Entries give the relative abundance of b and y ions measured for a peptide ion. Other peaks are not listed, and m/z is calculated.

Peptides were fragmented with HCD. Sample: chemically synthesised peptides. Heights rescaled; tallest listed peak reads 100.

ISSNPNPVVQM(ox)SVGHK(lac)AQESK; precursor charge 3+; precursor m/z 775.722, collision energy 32
147.113: 23 y1
201.123: 43 b2
234.145: 25 y2
288.155: 37 b3
363.187: 3 y3
402.198: 17 b4
450.233: 4 y7²⁺
491.246: 7 y4
528.278: 1 y9²⁺
562.283: 12 y5
613.294: 3 b6
645.311: 10 y11²⁺
709.341: 8 y12²⁺
758.875: 4 y13²⁺
762.399: 7 y6
808.409: 4 y14²⁺
809.415: 4 b8
856.935: 100 y15²⁺
882.441: 4 b16²⁺
899.458: 4 y7
913.957: 5 y16²⁺
956.480: 21 y8
962.483: 50 y17²⁺
1019.505: 9 y18²⁺
1055.548: 5 y9
1063.021: 3 y19²⁺
1106.537: 14 y20²⁺
1142.580: 6 y10
1289.615: 3 y11
1417.674: 2 y12
1516.742: 5 y13
1615.811: 3 y14
1712.864: 4 y15

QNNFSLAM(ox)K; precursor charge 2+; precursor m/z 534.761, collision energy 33
147.113: 100 y1
243.109: 22 b2
294.148: 57 y2
356.689: 2 y6²⁺
357.152: 10 b3
365.185: 74 y3
478.269: 40 y4
504.220: 2 b4
565.301: 97 y5
704.336: 8 b6
712.370: 30 y6
775.373: 9 b7
826.413: 26 y7
940.456: 10 y8

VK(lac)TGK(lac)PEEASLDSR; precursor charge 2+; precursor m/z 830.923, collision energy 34
175.119: 20 y1
262.151: 27 y2
300.192: 25 b2
377.178: 2 y3
401.239: 8 b3
458.261: 6 b4
502.238: 3 y9²⁺
577.294: 4 y5
602.296: 3 y10²⁺
648.331: 8 y6
658.377: 4 b5
777.374: 7 y7
1003.469: 100 y9
1203.585: 3 y10
1260.607: 24 y11
1361.654: 46 y12